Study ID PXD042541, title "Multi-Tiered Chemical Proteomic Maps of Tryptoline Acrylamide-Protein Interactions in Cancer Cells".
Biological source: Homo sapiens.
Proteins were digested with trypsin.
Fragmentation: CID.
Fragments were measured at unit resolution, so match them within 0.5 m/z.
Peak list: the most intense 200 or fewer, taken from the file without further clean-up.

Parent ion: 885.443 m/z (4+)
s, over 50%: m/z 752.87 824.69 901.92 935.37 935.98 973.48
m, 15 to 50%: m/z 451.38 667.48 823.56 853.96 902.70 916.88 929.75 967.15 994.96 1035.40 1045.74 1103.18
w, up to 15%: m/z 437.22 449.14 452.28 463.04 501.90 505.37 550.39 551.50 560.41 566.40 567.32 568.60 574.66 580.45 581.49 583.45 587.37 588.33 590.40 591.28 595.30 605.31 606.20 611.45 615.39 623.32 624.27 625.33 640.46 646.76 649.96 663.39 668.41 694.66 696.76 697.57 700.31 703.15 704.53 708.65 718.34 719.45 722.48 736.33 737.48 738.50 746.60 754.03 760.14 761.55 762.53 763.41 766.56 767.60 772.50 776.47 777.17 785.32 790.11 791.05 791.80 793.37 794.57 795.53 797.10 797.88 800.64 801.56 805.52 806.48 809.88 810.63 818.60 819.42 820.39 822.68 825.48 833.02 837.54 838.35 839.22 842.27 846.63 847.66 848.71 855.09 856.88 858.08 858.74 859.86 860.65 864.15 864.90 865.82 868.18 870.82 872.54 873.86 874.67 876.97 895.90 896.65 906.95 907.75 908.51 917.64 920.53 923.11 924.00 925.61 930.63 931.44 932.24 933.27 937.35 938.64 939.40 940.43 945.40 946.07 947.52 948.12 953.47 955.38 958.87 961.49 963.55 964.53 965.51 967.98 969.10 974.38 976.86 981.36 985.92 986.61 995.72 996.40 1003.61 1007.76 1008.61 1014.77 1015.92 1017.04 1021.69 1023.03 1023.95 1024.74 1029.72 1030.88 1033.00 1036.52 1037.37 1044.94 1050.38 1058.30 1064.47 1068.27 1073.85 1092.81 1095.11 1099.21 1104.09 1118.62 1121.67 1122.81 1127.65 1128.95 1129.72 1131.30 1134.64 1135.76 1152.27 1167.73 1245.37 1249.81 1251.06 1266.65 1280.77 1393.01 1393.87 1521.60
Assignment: SSFDWLTGSSTDPLVDHTSPSSDSLLFAHK[+304.2071] [0.75]
Peak annotations: y15++ 973.48, y23+++ 901.92, y24+++ 935.37, y18+++ 752.87, y20+++ 824.69, y1 451.38, y19+++ 791.05, b7 837.54, b6 736.33, b5 623.32, b7 isotope 838.35, b6 isotope 737.48, b9 981.36, y2 588.33, y1 isotope 452.28, b4 437.22